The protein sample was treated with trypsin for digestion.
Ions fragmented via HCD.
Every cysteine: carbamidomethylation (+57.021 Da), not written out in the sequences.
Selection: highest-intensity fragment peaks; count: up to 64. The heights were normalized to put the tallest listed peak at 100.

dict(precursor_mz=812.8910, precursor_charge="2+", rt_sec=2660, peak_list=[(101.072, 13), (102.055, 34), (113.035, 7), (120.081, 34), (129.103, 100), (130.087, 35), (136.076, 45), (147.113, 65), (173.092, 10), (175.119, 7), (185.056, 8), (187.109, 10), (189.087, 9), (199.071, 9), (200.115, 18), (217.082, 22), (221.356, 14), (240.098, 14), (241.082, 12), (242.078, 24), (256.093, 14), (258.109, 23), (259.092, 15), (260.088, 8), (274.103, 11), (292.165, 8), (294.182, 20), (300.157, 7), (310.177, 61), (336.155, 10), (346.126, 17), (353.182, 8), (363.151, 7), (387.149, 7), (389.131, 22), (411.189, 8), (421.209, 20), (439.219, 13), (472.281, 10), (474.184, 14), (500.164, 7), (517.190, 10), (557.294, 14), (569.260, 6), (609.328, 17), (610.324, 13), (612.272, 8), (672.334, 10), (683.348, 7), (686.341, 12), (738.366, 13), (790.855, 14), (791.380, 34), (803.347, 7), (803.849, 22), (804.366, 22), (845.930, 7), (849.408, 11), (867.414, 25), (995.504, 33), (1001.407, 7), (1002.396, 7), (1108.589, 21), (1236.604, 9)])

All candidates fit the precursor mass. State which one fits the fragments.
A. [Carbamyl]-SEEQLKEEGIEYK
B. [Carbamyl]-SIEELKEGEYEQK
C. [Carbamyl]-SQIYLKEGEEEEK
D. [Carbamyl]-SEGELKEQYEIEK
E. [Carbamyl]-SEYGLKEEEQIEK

It is A, [Carbamyl]-SEEQLKEEGIEYK.

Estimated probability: 0.99
Interpreted peaks: y_1 (147.113), y_2 (310.177), y_3 (439.219), y_5 (609.328), y_6 (738.366), y_7 (867.414), y_8 (995.504), y_9 (1108.589), y_11²⁺ (683.348), b_2 (260.088), b_3 (389.131), b_4 (517.190), y_1-H2O (129.103), y_1-NH3 (130.087), y_2-H2O (292.165), y_3-H2O (421.209), y_7-H2O (849.408), b_2-H2O (242.078), b_4-NH3 (500.164), int. EQ-H2O (240.098), int. EE-H2O (241.082), int. EQ (258.109), int. EE (259.092), int. EGI (300.157), int. EEQ (387.149), immonium Q (101.072), immonium E (102.055), immonium Y (136.076)